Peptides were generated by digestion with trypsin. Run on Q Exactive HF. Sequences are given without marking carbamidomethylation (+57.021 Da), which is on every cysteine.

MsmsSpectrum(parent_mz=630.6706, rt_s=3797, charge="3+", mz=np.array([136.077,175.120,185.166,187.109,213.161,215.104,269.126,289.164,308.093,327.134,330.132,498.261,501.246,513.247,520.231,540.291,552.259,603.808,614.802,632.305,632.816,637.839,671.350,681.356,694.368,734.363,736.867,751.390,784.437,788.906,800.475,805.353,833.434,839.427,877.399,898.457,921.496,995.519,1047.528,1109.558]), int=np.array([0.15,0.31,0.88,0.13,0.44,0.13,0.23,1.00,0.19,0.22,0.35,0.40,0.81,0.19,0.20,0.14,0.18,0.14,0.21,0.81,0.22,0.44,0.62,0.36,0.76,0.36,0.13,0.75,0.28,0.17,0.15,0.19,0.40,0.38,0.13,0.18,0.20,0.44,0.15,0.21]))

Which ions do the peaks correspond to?
y2 at 289.164 | a2 at 185.166 | y4 at 501.246 | y6 at 671.350 | y11²⁺ at 637.839 | b2 at 213.161 | y15²⁺ at 839.427 | y12²⁺ at 681.356 | y1 at 175.120 | y7 at 784.437 | PDN internal at 327.134 | y8 at 921.496 | y14²⁺ at 788.906 | y13-NH3²⁺ at 736.867

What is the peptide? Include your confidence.
VLTSQSPQQHLGLPDNR (99%)

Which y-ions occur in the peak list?
y1, y2, y4, y6, y7, y8, y11, y12, y14 and y15.